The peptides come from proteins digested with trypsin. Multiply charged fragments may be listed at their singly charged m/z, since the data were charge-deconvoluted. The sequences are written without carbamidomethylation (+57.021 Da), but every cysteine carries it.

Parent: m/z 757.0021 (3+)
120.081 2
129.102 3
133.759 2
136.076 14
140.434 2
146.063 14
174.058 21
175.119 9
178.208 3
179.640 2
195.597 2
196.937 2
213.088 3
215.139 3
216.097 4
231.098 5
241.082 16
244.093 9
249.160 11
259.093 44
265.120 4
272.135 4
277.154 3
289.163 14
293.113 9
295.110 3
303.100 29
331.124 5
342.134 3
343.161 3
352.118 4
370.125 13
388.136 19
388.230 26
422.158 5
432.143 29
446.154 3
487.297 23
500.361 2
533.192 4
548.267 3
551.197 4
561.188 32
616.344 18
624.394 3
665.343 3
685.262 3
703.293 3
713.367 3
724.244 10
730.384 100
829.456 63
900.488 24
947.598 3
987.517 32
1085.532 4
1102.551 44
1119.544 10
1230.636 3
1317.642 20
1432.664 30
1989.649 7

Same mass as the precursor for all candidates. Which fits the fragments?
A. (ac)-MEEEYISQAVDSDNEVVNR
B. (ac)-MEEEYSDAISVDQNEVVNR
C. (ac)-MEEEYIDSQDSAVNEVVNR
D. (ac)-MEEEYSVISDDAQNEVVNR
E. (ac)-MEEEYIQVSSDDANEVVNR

It's C: (ac)-MEEEYIDSQDSAVNEVVNR.

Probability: 0.99
Peaks accounted for: y6 (730.384), y7 (829.456), y10 (1102.551), internal EE (259.093), y9 (987.517), b4 (561.188), y13 (1432.664), b3 (432.143), b2 (303.100), y3 (388.230), y8 (900.488), y4 (487.297), b1 (174.058), y12 (1317.642), internal EEE (388.136), y5 (616.344), internal EE-H2O (241.082), imm. Y (136.076), a1 (146.063), y2 (289.163), internal EEE-H2O (370.125), internal YI-CO (249.160), b5 (724.244), y1 (175.119), internal EY (293.113), internal QD (244.093), internal DSQ (331.124), internal EE-CO (231.098), internal EEY (422.158), y2-NH3 (272.135), a4 (533.192), y10-NH3 (1085.532), internal EY-CO (265.120), internal EEEY (551.197), internal SQ (216.097), y6-NH3 (713.367), internal DSQD (446.154), internal VNE (343.161), internal YI (277.154)